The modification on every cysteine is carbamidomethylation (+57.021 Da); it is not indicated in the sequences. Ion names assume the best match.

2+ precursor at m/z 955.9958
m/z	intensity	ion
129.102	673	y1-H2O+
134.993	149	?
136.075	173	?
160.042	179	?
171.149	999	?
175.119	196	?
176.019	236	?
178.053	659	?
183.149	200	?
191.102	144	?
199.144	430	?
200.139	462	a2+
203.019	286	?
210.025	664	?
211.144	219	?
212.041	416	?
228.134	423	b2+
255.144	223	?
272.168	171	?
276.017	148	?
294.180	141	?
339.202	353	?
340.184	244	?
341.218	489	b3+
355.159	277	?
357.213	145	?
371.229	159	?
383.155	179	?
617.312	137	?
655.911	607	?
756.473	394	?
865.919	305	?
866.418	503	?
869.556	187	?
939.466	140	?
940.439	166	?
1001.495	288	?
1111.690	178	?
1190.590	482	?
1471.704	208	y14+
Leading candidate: NILVFGEDGSGKTTLMTK (low, 60%)

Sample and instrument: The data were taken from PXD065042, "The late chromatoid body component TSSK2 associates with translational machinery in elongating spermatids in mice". Biological source: Mus musculus. Sample details: strain: C57BL/6; material: testis lysate; treatment: anti-TSSK2 immunoprecipitation; extract: co-immunoprecipitation on Protein G beads. The peptides come from proteins digested with trypsin. Tandem mass spectra were obtained on Q Exactive HF by means of HCD fragmentation.